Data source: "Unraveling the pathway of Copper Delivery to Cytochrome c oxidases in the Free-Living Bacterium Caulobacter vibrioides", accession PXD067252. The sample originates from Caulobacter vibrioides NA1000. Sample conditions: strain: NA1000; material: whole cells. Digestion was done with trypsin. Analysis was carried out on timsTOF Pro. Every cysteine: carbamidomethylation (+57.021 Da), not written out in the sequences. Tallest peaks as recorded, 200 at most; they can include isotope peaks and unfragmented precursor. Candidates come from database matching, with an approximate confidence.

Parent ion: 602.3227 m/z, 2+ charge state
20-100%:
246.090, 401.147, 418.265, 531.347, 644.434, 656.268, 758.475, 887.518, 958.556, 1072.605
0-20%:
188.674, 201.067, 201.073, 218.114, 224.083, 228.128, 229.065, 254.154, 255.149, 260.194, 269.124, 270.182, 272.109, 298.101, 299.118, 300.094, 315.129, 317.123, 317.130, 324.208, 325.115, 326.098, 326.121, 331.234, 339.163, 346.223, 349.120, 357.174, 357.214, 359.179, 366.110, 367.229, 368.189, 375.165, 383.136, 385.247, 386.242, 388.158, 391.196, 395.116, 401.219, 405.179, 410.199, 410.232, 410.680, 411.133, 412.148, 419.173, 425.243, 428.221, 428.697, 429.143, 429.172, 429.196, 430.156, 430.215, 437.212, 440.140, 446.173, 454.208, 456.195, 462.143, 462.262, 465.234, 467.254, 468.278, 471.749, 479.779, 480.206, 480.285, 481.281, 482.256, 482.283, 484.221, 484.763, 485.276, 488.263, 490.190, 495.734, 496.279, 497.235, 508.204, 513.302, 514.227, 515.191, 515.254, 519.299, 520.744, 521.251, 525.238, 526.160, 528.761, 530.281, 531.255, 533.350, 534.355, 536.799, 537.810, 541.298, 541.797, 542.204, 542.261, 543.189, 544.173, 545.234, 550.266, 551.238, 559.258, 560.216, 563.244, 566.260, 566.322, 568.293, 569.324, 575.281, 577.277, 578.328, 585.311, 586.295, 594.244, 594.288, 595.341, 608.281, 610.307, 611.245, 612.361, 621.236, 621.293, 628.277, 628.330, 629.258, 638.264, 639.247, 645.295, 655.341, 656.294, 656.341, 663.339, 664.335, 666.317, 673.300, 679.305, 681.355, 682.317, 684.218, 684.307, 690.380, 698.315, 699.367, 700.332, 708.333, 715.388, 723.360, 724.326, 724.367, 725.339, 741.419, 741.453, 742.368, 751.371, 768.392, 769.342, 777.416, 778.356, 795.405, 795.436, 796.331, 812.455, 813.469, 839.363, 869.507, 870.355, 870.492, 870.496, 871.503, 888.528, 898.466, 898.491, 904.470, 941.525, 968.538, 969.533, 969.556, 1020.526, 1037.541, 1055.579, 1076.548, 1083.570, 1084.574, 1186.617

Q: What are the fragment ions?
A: 260.194 y2 +LK; 331.234 y3 +A; 418.265 y4 +S; 531.347 y5 +L; 644.434 y6 +L; 758.475 y7 +N; 887.518 y8 +E; 958.556 y9 +A; 479.779 y9(2+); 1072.605 y10 +N; 536.799 y10(2+); 246.090 b2 +MN; 317.130 b3 +A; 446.173 b4 +E; 560.216 b5 +N; 673.300 b6 +L; 741.453 y7-NH3; 869.507 y8-H2O; 870.492 y8-NH3; 941.525 y9-NH3; 1055.579 y10-NH3; 229.065 b2-NH3; 299.118 b3-H2O; 429.143 b4-NH3; 542.204 b5-H2O; 543.189 b5-NH3; 656.268 b6-NH3; 769.342 b7-NH3; 315.129 int(NAE); 339.163 int(ENL-H2O); 357.174 int(ENL); 385.247 int(LLSA); 429.172 int(NAEN); 888.528 y8 isotope

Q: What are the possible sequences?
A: MNAENLLSALK (prob. 99%)

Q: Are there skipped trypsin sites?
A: None.